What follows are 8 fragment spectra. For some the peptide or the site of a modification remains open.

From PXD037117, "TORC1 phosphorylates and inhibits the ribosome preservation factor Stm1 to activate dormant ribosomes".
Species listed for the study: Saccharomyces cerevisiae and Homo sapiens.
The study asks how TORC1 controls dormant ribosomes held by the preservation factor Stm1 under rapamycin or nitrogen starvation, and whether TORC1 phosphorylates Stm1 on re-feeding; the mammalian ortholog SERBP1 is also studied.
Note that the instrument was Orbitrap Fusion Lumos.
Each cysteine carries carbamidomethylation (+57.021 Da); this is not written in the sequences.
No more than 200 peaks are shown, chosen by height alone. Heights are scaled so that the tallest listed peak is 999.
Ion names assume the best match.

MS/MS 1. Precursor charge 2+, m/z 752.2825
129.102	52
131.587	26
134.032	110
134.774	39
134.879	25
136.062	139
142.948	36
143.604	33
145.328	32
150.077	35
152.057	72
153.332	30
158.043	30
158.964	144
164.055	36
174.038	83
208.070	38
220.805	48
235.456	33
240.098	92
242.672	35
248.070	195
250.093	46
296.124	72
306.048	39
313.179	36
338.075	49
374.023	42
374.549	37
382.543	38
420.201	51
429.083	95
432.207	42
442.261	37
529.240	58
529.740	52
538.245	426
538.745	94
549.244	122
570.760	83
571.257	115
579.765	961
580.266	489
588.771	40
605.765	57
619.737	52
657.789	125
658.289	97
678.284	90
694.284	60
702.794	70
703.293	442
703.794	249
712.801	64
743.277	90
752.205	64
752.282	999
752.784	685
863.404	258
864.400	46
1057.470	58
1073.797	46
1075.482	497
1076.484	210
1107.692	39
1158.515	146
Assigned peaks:
y3 420.20
y4 549.24
y5 678.28
y7 863.40
y7²⁺ 432.21
y9 1075.48
y9²⁺ 538.25
b2 248.07
b3 429.08
y9-H2O 1057.47
y9-H2O²⁺ 529.24
y10-H3PO4 1158.52
y10-H3PO4²⁺ 579.77
prec-H3PO4²⁺ 703.29
prec-H2O²⁺ 743.28
prec²⁺ 752.28
y9-H2O²⁺ isotope 529.74
y9²⁺ isotope 538.75
y10-H3PO4²⁺ isotope 580.27
prec-H3PO4²⁺ isotope 703.79
prec²⁺ isotope 752.78
y7 isotope 864.40
y9 isotope 1076.48
Assignment: SCT(ph)PDGKEEMNR (prob. 0.99)
Bond coverage: 6 of 11

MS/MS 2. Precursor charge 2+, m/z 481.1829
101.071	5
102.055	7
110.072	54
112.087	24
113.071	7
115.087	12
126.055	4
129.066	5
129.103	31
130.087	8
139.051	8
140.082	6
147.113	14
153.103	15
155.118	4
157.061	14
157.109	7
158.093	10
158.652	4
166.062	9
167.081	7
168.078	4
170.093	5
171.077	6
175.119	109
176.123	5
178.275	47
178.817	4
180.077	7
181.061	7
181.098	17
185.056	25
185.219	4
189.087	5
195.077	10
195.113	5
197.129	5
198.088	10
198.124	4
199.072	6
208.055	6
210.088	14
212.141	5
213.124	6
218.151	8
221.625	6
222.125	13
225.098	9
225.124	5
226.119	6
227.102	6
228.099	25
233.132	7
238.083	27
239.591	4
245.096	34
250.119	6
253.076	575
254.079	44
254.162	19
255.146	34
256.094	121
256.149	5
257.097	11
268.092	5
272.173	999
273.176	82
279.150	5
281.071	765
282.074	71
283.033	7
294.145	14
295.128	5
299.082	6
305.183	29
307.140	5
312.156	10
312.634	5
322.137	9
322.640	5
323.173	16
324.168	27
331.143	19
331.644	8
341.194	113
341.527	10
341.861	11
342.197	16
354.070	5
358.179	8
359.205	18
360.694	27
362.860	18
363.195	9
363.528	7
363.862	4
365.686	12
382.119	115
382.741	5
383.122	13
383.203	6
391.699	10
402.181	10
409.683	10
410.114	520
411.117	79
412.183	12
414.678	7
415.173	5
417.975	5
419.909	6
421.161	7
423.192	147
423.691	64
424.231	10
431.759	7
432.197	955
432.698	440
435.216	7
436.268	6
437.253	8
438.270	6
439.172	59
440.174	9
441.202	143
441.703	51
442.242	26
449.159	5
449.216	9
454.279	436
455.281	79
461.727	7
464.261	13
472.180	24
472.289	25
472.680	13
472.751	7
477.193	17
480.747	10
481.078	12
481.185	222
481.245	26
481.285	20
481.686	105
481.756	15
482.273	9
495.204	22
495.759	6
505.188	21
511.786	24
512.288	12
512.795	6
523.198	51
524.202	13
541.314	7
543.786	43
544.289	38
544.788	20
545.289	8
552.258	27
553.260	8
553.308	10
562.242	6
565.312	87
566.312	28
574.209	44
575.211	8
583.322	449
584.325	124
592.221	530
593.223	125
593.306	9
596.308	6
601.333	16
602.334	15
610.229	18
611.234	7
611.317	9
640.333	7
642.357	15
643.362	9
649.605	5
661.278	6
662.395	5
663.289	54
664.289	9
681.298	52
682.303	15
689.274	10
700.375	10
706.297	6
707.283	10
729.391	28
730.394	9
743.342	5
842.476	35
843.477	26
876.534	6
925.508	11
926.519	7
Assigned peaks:
y1 175.12
y2 272.17
y3 432.20
y1-H2O 157.11
y1-NH3 158.09
y2-H2O 254.16
y2-NH3 255.15
y3-NH3 415.17
b5-H3PO4 592.22
b6-H3PO4 689.27
a1 101.07
prec-H2O²⁺ 472.18
prec²⁺ 481.19
imm R-NH3 112.09
y1 isotope 176.12
y2-NH3 isotope 256.15
y2 isotope 273.18
prec-H2O²⁺ isotope 472.68
prec²⁺ isotope 481.69
b5-H3PO4 isotope 593.22
Assignment: QT(ph)GYCPR (prob. 0.95)
Bond coverage: 3 of 6

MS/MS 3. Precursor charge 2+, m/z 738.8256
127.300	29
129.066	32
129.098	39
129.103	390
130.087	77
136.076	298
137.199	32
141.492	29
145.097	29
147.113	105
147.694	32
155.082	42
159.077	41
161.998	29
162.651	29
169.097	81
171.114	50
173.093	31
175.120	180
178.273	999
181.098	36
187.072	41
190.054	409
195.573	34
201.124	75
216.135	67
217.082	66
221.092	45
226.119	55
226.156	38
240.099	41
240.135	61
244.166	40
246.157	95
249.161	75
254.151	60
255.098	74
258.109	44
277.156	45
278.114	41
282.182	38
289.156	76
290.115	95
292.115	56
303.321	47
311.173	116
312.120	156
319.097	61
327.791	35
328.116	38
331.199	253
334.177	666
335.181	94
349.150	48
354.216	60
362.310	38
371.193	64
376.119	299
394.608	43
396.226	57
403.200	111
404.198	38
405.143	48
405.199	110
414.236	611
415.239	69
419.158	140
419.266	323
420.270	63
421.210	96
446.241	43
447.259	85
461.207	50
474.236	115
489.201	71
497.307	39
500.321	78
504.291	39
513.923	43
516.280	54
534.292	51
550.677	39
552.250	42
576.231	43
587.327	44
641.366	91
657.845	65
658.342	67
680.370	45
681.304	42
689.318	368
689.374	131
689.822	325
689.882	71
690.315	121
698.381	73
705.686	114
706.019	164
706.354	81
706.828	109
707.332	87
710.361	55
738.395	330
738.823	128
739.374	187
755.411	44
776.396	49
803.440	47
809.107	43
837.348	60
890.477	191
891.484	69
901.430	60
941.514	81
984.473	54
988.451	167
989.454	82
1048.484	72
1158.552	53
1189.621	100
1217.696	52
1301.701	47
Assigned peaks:
y1 147.11
y3 331.20
y8 988.45
y10 1158.55
b1 190.05
b2 319.10
b3 376.12
b4 489.20
b5 576.23
b7 837.35
y1-H2O 129.10
y1-NH3 130.09
y2-H2O 216.14
y4-H3PO4 414.24
y7-H3PO4 803.44
y8-H3PO4 890.48
y11-H3PO4 1189.62
b2-CH4SO 255.10
b3-CH4SO 312.12
b9-H3PO4 1048.48
a4 461.21
prec-CH4SO²⁺ 706.83
prec²⁺ 738.82
int SNF 349.15
y4-H3PO4 isotope 415.24
prec-CH4SO²⁺ isotope 707.33
y8-H3PO4 isotope 891.48
y8 isotope 989.45
Assignment: (ac)-M(ox)EGISNFKT(ph)PSK (prob. 0.98)
Bond coverage: 8 of 11

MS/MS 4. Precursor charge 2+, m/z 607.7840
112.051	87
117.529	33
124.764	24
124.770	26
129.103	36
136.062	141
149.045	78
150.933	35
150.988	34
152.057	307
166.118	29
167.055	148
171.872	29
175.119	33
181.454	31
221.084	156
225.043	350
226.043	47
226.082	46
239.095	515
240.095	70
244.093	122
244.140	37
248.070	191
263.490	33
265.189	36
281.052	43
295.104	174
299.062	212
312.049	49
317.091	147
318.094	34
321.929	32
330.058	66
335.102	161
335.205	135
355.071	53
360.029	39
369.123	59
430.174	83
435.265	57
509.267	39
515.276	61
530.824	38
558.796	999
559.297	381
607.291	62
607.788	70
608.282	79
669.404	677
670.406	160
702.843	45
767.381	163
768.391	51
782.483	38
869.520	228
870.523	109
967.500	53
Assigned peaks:
y1 175.12
y6 767.38
y8 967.50
b2 248.07
b3 335.10
y2-H3PO4 244.14
y6-H3PO4 669.40
y6-H3PO4²⁺ 335.21
y7-H3PO4 782.48
y8-H3PO4 869.52
y8-H3PO4²⁺ 435.27
y9-H3PO4²⁺ 515.28
b3-H2O 317.09
b4-H2O 430.17
prec-H3PO4²⁺ 558.80
prec²⁺ 607.79
b3-H2O isotope 318.09
prec-H3PO4²⁺ isotope 559.30
prec²⁺ isotope 608.28
y6-H3PO4 isotope 670.41
y6 isotope 768.39
y8-H3PO4 isotope 870.52
Assignment: SCSLPLSKS(ph)R (prob. 0.70); SCSLPLS(ph)KSR (prob. 0.25)

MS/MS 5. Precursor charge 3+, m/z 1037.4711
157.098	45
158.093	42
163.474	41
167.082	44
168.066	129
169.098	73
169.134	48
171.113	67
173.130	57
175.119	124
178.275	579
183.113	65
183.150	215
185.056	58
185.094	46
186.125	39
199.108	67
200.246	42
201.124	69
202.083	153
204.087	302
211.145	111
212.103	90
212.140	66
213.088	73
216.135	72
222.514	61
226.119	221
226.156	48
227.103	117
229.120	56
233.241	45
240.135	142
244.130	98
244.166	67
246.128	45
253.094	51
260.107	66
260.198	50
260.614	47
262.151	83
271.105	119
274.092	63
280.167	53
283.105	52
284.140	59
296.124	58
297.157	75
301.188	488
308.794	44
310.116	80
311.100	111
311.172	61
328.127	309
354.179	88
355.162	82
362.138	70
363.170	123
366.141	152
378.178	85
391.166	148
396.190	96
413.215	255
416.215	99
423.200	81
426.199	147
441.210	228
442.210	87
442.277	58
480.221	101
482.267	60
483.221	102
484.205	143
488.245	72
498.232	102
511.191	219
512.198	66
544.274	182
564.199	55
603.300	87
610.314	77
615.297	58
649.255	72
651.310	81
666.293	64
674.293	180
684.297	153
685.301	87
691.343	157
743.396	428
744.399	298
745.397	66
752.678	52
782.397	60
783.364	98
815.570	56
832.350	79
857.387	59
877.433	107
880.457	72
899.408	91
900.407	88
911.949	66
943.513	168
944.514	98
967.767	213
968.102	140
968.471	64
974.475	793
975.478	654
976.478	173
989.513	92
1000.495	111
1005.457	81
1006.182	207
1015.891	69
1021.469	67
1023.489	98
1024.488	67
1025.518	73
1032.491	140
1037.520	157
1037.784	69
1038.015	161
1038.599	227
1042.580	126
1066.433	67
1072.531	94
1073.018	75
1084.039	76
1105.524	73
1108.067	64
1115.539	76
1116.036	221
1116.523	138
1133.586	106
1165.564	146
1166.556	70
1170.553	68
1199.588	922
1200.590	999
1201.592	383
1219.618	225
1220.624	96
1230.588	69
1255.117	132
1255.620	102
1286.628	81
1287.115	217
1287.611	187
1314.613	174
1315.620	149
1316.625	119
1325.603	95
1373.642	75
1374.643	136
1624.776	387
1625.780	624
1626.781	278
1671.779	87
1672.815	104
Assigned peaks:
y2 244.17
y3 301.19
y4 416.22
y5 544.27
y6 691.34
y8 974.48
y10 1199.59
y11 1314.61
y14 1624.78
y20²⁺ 1115.54
b2 202.08
y2-H2O 226.16
y16-NH3²⁺ 911.95
b2-NH3 185.06
b3-H3PO4 271.11
b4-H3PO4 328.13
b5-H3PO4 441.21
b6-H3PO4 498.23
b8-H3PO4 684.30
b9-H3PO4 783.36
int VSG-H2O 226.12
int VSG 244.13
int PNV 311.17
int M(ox)SK 363.17
int FQD 391.17
int PNVD 426.20
int PNVDPQ 651.31
int PWFQD 674.29
b5-H3PO4 isotope 442.21
b8-H3PO4 isotope 685.30
y8 isotope 975.48
y8 2nd isotope 976.48
y10 isotope 1200.59
y10 2nd isotope 1201.59
y11 isotope 1315.62
y11 2nd isotope 1316.63
y14 isotope 1625.78
y14 2nd isotope 1626.78
Assignment: SNS(ph)GLGGEVSGVM(ox)SKPNVDPQPWFQDGPK (prob. 0.70); S(ph)NSGLGGEVSGVM(ox)SKPNVDPQPWFQDGPK (prob. 0.25)

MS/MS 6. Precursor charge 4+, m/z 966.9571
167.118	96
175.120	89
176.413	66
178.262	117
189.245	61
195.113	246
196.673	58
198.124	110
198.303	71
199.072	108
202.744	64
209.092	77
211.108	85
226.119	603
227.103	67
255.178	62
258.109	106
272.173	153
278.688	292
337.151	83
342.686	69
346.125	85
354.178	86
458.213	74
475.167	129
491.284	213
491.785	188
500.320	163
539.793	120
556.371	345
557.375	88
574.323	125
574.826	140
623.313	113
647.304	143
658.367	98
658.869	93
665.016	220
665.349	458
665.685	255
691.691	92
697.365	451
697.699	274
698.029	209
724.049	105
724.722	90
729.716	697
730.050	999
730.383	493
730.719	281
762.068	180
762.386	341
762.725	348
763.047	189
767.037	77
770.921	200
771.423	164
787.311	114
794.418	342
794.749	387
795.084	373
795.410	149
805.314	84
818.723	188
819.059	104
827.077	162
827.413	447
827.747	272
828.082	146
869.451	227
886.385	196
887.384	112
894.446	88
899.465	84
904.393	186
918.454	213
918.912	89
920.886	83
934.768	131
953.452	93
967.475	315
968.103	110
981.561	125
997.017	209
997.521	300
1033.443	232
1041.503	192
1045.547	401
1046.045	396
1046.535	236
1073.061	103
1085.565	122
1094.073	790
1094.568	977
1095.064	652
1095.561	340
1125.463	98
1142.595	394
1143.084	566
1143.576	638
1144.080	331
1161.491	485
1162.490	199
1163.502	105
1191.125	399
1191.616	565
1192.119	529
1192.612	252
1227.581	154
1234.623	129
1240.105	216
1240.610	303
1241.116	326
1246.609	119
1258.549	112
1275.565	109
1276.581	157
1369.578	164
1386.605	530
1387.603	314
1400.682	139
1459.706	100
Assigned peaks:
y1 175.12
y2 272.17
y4 556.37
y4²⁺ 278.69
y9 981.56
y9²⁺ 491.28
y11²⁺ 623.31
y22³⁺ 762.39
y24²⁺ 1240.11
y24³⁺ 827.08
b3 346.13
b4 475.17
b7 805.31
b8 904.39
b9 1033.44
b10 1161.49
b11 1258.55
b12 1386.61
y11-H3PO4²⁺ 574.32
y13-H3PO4²⁺ 658.37
y16-H3PO4²⁺ 770.92
y20-H3PO4²⁺ 997.02
y21-H3PO4²⁺ 1045.55
y22-H3PO4²⁺ 1094.07
y23-H3PO4²⁺ 1142.60
y24-H3PO4²⁺ 1191.13
b2-H2O 199.07
b7-H2O 787.31
b8-H2O 886.39
b12-NH3 1369.58
int PP-CO 167.12
int PP 195.11
int QP-CO 198.12
int PE-H2O 209.09
int QP 226.12
int PE 227.10
int EQ 258.11
int QPQ 354.18
int PPPPEE 647.30
y9²⁺ isotope 491.79
y4 isotope 557.38
y11-H3PO4²⁺ isotope 574.83
y13-H3PO4²⁺ isotope 658.87
y22³⁺ isotope 762.73
y22³⁺ 2nd isotope 763.05
y16-H3PO4²⁺ isotope 771.42
y24³⁺ isotope 827.41
y24³⁺ 2nd isotope 827.75
y24³⁺ 3rd isotope 828.08
b8-H2O isotope 887.38
y20-H3PO4²⁺ isotope 997.52
y21-H3PO4²⁺ isotope 1046.05
y21-H3PO4²⁺ 2nd isotope 1046.54
y22-H3PO4²⁺ isotope 1094.57
y22-H3PO4²⁺ 2nd isotope 1095.06
y22-H3PO4²⁺ 3rd isotope 1095.56
y23-H3PO4²⁺ isotope 1143.08
y23-H3PO4²⁺ 2nd isotope 1143.58
y23-H3PO4²⁺ 3rd isotope 1144.08
b10 isotope 1162.49
b10 2nd isotope 1163.50
y24-H3PO4²⁺ isotope 1191.62
y24-H3PO4²⁺ 2nd isotope 1192.12
y24-H3PO4²⁺ 3rd isotope 1192.61
y24²⁺ isotope 1240.61
y24²⁺ 2nd isotope 1241.12
b12 isotope 1387.60
Assignment: (ac)-SSEEDKSVEQPQPPPPPPEEPGAPAPS(ph)PAAADKRPR (prob. 0.99)
Bond coverage: 14 of 35

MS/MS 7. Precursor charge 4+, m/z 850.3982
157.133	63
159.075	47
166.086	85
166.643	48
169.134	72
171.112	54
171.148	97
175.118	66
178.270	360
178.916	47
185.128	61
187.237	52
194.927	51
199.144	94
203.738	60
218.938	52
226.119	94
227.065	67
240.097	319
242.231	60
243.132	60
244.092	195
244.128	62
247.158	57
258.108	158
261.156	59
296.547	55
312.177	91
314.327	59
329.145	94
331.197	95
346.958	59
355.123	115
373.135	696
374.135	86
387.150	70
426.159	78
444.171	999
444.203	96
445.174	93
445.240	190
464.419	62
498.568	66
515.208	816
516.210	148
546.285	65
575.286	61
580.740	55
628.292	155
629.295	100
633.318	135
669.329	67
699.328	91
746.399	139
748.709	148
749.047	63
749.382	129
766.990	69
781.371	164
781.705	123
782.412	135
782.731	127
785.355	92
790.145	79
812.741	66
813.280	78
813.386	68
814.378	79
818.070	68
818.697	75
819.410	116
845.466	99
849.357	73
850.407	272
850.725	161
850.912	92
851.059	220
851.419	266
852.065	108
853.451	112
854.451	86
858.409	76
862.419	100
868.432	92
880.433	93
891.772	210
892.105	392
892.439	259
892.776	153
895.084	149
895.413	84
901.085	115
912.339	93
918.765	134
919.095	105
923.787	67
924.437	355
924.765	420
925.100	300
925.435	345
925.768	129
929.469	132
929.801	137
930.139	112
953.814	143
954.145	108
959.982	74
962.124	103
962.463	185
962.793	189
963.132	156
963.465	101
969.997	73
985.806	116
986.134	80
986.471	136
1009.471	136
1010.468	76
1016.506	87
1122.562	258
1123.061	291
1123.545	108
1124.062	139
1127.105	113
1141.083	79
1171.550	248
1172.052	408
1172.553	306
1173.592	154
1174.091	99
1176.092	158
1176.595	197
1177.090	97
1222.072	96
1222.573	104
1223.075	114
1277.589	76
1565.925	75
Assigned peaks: -
Assignment: none found

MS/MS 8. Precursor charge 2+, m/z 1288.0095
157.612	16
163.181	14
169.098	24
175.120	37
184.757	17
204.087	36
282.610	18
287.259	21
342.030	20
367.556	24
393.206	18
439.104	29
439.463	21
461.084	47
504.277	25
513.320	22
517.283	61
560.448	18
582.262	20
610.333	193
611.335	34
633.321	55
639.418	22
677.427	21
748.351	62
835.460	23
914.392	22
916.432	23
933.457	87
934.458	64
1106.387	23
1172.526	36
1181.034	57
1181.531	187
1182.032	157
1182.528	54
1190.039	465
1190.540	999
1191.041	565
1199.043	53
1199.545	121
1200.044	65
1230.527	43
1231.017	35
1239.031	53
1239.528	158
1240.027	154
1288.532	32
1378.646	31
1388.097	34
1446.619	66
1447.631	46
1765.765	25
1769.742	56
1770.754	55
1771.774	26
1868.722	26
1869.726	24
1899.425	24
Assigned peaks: -
Assignment: unassigned